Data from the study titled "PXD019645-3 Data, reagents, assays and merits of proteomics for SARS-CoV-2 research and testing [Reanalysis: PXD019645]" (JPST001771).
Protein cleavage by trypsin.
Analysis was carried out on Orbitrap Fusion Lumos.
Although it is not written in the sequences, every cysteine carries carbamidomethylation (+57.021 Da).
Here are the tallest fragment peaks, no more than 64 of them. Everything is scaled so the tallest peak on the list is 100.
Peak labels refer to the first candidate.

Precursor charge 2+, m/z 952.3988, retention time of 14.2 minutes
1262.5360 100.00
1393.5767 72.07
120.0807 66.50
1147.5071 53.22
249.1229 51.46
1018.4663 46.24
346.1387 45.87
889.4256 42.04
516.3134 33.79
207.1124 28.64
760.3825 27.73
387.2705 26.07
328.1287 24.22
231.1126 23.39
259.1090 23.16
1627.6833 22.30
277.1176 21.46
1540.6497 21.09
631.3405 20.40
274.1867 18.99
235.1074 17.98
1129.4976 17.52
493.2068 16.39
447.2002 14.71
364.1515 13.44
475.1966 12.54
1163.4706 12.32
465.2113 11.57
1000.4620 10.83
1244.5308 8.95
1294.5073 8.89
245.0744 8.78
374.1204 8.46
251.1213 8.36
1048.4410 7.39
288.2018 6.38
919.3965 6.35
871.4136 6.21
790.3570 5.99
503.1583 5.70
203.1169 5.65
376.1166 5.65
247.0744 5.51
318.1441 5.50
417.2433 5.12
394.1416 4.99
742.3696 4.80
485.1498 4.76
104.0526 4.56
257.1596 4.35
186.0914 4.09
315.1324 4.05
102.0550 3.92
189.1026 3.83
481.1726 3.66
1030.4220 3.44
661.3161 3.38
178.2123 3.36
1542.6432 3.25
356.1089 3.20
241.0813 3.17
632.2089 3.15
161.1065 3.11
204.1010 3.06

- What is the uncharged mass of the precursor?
  The expression (m/z − 1.00728) × 2 evaluates to 1902.783 Da.

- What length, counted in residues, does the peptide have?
  15 residues in total.

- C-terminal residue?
  Valine (V)

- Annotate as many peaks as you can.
  y10+ (1262.54), y11+ (1393.58), Imm-F (120.08), y9+ (1147.51), a2+ (249.12), y8+ (1018.47), b3-H2O+ (346.14), y7+ (889.43), y4+ (516.31), internal FS-CO (207.11), y6+ (760.38), y3+ (387.27), b2-H2O+ (259.11), y13+ (1627.68), b2+ (277.12), y12+ (1540.65), y5+ (631.34), y2+ (274.19), internal FS (235.11), y9-H2O+ (1129.50), b4-H2O+ (493.21), b3+ (364.15), y8-H2O+ (1000.46), y10-H2O+ (1244.53), internal DE (245.07), internal DEE (374.12), y7-H2O+ (871.41), internal DEEE (503.16), internal MDE (376.12), internal MD (247.07), internal FMD (394.14), y6-H2O+ (742.37), Imm-M (104.05), y2-NH3+ (257.16), a1+ (102.06), internal SFMD (481.17), internal DEE-H2O (356.11)

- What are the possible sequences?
  * EFSFMDEEEEDEIRV 99%

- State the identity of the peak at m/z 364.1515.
  The peak at m/z 364.1515 is assigned to b3+, which represents the first 3 residues (EFS), charge 1+.